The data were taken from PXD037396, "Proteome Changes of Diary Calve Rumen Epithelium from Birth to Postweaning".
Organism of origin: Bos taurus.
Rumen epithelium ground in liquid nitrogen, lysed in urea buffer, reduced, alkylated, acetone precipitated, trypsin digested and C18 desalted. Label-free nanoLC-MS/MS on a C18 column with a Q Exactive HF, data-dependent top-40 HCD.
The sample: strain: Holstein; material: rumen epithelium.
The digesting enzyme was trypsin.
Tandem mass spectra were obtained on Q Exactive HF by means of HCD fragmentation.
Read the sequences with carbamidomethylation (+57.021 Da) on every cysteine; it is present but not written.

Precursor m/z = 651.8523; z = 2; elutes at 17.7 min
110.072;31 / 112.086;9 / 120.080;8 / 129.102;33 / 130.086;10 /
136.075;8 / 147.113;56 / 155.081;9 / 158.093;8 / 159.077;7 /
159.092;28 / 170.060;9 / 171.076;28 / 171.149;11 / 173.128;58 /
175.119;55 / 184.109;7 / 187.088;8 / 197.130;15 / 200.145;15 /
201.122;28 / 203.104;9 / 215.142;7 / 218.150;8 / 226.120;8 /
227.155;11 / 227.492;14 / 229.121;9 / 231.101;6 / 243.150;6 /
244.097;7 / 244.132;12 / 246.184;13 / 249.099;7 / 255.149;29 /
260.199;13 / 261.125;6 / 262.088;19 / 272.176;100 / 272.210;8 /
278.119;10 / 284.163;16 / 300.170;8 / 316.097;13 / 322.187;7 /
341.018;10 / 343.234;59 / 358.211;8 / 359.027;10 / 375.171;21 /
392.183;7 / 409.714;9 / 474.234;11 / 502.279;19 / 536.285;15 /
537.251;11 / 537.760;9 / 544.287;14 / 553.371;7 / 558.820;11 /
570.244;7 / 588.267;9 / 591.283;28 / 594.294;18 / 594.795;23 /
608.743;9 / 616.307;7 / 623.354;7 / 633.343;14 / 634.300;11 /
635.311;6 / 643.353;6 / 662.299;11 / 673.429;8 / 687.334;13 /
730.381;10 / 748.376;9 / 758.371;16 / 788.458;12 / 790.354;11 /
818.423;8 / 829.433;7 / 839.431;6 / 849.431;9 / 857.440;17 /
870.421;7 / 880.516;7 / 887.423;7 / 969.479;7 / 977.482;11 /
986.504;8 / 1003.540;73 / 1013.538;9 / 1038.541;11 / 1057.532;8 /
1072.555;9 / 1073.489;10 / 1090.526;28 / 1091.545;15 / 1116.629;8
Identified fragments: 129.102 -> y1-H2O, 130.086 -> y1-NH3, 147.113 -> y1, 159.092 -> imm. W, 246.184 -> y2, 272.176 -> a2, 300.170 -> b2, 502.279 -> y9^2+, 558.820 -> y10^2+, 643.353 -> precursor-NH3^2+, 673.429 -> y6, 758.371 -> b6, 788.458 -> y7, 887.423 -> b7, 969.479 -> b8-NH3, 986.504 -> b8, 1003.540 -> y9, 1057.532 -> b9, 1116.629 -> y10
Interpretation: WISQDKEVAVK
Conf.: very high
Molecular formula: C59H95N15O18 | Monoisotopic mass: 1301.6980 Da | Share of listed intensity explained: 28% | From protein: Mitogen-activated protein kinase kinase kinase 20 (MAP3K20, A0A3Q1LH95) | Location: 35-45 | Species: Bos taurus | Observed mass: 1301.690 Da | Residues the ladder does not order: S3-Q4